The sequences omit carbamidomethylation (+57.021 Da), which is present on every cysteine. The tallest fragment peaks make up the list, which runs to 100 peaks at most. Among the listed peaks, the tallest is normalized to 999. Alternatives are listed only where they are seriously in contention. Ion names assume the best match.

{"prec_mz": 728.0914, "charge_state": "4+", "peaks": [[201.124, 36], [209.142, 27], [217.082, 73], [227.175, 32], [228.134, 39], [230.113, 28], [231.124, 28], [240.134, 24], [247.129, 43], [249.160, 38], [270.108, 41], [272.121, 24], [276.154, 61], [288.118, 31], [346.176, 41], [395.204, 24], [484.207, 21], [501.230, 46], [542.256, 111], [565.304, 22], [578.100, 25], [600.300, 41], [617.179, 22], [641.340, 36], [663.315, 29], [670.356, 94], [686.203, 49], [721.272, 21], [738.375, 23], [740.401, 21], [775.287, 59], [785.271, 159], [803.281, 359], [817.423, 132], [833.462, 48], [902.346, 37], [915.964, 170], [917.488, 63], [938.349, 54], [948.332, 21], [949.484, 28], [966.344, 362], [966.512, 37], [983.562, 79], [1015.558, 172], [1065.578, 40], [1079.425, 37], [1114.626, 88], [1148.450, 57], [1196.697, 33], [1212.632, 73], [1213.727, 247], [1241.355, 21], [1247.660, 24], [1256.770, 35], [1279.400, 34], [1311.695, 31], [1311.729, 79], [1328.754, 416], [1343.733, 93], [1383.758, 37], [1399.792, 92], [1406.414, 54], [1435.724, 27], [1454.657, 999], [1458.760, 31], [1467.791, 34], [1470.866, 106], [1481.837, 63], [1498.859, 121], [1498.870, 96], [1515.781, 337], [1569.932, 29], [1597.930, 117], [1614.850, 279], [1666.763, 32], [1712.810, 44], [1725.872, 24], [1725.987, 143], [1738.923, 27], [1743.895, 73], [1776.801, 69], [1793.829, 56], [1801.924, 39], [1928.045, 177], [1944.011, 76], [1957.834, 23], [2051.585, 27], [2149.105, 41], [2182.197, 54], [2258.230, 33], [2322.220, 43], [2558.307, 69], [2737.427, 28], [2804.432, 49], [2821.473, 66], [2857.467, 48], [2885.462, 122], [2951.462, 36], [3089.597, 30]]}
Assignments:
mz,ion
276.154,y2
542.256,y4
670.356,y5
817.423,y6
1015.558,y8
1114.626,y9
1343.733,y11
1458.760,y12
1515.781,y13
1614.850,y14
1743.895,y15
915.964,y16 2+
1944.011,y17
617.179,b5
803.281,b7
966.344,b8
1079.425,b9
1725.872,y15-H2O
686.203,b6-H2O
785.271,b7-H2O
902.346,b8-CH4SO
948.332,b8-H2O
1148.450,b10-H2O
775.287,a7
938.349,a8
395.204,int KHE
Likeliest peptide: M(ox)GHCDSVYLSEVGDTQVVVFKHEKE (confident, 99%)
Chemical formula: C125H193N33O43S2; Calculated mass: 2908.3371 Da; Precursor mass error: -0.2 ppm; Bond coverage: 15 of 24; Observed mass: 2908.336 Da

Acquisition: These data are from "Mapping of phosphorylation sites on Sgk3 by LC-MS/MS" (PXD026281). Organism of origin: Homo sapiens. Sample details: strain: HEK 293T cells (expression host); material: purified recombinant Sgk3 protein; extract: GluC digest. Enzymatic digestion was performed using Glu-C. Measured on Q Exactive. Fragment m/z values are singly charged equivalents where a charge could be assigned, and as recorded otherwise.